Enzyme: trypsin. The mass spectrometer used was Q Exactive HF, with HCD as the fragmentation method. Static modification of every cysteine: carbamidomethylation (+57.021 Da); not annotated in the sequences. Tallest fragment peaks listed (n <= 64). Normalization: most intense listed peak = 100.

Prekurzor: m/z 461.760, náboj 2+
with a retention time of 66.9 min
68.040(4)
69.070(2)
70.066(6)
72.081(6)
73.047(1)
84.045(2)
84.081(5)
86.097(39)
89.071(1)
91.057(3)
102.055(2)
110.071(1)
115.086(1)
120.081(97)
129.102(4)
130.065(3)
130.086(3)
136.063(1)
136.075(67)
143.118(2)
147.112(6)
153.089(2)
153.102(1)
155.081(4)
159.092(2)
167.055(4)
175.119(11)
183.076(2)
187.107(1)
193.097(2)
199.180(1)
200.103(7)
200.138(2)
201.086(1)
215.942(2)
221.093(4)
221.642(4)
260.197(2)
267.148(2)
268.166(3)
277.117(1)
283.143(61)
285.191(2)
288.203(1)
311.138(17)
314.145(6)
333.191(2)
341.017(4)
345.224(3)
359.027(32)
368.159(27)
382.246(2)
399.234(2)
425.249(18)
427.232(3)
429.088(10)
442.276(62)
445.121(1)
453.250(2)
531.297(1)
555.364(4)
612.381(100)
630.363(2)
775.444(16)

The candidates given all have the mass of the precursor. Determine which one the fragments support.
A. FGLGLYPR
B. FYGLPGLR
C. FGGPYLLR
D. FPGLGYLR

Answer: B (FYGLPGLR).

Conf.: 99%
Assigned peaks: [(612.381, "y6"), (120.081, "Imm-F"), (136.075, "Imm-Y"), (442.276, "y4"), (283.143, "a2"), (86.097, "Imm-L/I"), (368.159, "b3"), (425.249, "y4-NH3"), (311.138, "b2"), (775.444, "y7"), (175.119, "y1"), (70.066, "Imm-P"), (555.364, "y5"), (155.081, "internal-PG"), (221.093, "internal-YG"), (221.642, "y4 2+"), (268.166, "internal-GLP"), (345.224, "y3"), (453.250, "prec-NH3 2+"), (193.097, "internal-YG-CO"), (288.203, "y2")]